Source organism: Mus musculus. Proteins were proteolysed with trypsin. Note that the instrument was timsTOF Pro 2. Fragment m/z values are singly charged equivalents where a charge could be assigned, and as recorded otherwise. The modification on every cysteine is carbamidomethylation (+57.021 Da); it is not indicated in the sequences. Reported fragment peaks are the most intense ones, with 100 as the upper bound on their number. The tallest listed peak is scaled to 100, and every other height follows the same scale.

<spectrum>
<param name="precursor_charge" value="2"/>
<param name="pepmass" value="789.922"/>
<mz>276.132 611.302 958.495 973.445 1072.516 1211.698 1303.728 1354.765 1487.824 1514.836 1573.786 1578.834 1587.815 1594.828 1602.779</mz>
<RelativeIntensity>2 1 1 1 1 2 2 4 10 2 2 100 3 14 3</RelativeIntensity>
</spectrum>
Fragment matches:
y11: 1303.728
precursor: 1578.834
Putative peptide: M[Oxidation]KPALFNVLCEIK [60%]